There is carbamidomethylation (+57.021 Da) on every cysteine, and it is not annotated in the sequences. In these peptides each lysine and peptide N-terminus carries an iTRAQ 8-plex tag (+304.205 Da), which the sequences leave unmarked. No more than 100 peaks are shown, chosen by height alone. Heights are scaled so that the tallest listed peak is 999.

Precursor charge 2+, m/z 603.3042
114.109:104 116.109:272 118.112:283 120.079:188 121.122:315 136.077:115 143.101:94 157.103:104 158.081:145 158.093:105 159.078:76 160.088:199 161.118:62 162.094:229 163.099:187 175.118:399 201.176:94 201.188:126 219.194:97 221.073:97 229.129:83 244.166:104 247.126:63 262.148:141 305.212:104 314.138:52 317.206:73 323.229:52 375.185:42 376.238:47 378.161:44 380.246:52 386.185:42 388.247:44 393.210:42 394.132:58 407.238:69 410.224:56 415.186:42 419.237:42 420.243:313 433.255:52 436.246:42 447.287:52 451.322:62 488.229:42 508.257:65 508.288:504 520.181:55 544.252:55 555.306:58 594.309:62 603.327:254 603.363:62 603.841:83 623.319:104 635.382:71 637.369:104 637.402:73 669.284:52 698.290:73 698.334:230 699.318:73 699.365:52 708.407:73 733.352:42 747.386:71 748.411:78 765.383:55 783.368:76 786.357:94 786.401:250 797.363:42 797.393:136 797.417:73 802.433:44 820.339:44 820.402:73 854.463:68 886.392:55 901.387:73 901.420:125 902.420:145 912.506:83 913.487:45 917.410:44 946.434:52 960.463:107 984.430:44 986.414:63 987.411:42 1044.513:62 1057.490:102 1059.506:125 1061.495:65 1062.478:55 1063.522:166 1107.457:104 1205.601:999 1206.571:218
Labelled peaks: y1 +R = 175.118, y4 +VYA = 508.288, y5 +D = 623.319, b1 +D = 420.243, b3 +YD = 698.334, b4 +V = 797.393, b5 +Y = 960.463, y1-17 = 158.093, y2-17 = 229.129, a2 = 555.306, prec-18^2+ = 594.309, imm(Y) = 136.077, tag ion = 305.212, reporter = 114.109, reporter = 116.109, reporter = 118.112, reporter = 121.122
Hits:
- DYDVYAR (confidence 98%)
Elemental formula: C47[13C]7H80N13[15N]O17; Calculated mass: 1204.6031 Da; Precursor mass error: -7.7 ppm; Explained intensity: 30%; Bonds covered: 6 of 6; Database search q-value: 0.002

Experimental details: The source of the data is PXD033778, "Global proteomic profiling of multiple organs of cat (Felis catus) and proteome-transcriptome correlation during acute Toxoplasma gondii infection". The sample analysed here came from Felis catus. Conditions of this sample: time: 7 days post-infection. The digest was prepared with trypsin. Source instrument: TripleTOF 5600.